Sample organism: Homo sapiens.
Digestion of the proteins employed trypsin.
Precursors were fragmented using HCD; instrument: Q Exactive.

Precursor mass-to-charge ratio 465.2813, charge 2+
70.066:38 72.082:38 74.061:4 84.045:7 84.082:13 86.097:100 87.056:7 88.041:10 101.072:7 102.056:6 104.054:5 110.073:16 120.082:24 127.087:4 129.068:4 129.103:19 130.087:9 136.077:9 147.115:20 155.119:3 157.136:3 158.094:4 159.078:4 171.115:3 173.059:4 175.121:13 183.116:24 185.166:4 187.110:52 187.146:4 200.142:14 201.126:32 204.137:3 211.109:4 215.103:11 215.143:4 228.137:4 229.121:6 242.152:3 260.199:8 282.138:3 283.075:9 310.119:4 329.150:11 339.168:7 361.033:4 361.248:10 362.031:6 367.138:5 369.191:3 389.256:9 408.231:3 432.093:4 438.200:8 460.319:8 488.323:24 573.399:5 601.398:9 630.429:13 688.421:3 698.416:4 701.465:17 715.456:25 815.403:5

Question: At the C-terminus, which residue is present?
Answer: Arginine, written R.

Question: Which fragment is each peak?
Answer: y1 +R = 175.121; y3 +TI = 389.256; y4 +V = 488.323; y5 +I = 601.398; y6 +N = 715.456; b2 +DV = 215.103; b3 +N = 329.150; y1-17 = 158.094; y6-17 = 698.416; a1 = 88.041; a2 = 187.110; internal-VT-18 = 183.116; internal-TI-28 = 187.146; internal-NI-28 = 200.142; internal-VT = 201.126; internal-TI = 215.143; internal-NI = 228.137; V immonium = 72.082; T immonium = 74.061; L/I immonium = 86.097; N immonium = 87.056

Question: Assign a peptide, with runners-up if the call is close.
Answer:
1) DVNIVTIR | highly likely

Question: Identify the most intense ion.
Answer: m/z 86.097 is due to L/I immonium, that is, the immonium ion of leucine or isoleucine.